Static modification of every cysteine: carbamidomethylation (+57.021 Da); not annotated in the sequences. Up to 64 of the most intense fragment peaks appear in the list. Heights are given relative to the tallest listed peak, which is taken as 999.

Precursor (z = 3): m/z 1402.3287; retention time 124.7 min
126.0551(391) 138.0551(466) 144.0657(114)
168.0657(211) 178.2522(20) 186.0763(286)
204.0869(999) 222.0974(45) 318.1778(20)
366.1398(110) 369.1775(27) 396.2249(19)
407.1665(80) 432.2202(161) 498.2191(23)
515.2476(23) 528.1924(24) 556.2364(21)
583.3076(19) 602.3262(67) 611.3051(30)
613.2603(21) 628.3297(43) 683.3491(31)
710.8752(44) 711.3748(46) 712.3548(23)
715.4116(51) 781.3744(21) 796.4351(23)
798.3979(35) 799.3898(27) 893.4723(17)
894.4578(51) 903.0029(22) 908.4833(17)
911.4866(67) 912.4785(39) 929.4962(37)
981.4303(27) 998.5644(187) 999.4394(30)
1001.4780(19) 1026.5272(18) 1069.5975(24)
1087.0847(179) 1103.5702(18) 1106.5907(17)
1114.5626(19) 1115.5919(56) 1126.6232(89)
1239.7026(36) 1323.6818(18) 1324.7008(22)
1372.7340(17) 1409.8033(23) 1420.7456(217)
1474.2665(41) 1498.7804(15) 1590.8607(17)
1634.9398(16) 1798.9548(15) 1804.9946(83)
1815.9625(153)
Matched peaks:
  318.1778 y3
  683.3491 y6
  796.4351 y7
  1323.6818 y12
  1420.7456 y13
  710.8752 y13++
  1590.8607 y15
  1815.9625 y17
  908.4833 y17++
  515.2476 b5
  628.3297 b6
  929.4962 b9
  1324.7008 b13
  1798.9548 y17-NH3
  498.2191 b5-NH3
  611.3051 b6-NH3
  711.3748 b7-H2O
  712.3548 b7-NH3
  798.3979 b8-H2O
  799.3898 b8-NH3
  911.4866 b9-H2O
  912.4785 b9-NH3
  138.0551 HexNAc fragment
  144.0657 HexNAc fragment
  168.0657 HexNAc-2H2O
  186.0763 HexNAc-H2O
  204.0869 HexNAc
  366.1398 HexHexNAc
  528.1924 Hex2HexNAc
  1372.7340 Y0++
  1474.2665 Y1++
  396.2249 int(IPQG)
Sequences that fit:
* IADTN(HexNAc4Hex4)ITSIPQGLPPSLTELHLDGNK [90%]
PTMs: an N-glycan of composition HexNAc4Hex4 on N5; Molecular formula: C176H290N36O81; Calculated monoisotopic mass: 4203.9680 Da; Precursor error: -0.9 ppm; Intensity explained: 64%; Bond coverage: 9 of 25; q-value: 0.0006; From protein: Decorin (DCN, P07585); Location: 207-232; Organism: Homo sapiens; Observed mass: 4203.964 Da; Residues whose order the peaks leave open: I1-N5, T7-I9, P10-Q11, G12-L13, P15-E19, H21-D23, G24-K26

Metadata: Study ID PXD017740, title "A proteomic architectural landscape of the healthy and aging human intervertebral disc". Sample species: Homo sapiens. The sample: material: intervertebral disc; extract: 4M guanidine hydrochloride extract, tryptic peptides; fraction: high pH reversed-phase fraction 2. The digestion used trypsin. Measured on Orbitrap Fusion Lumos (HCD).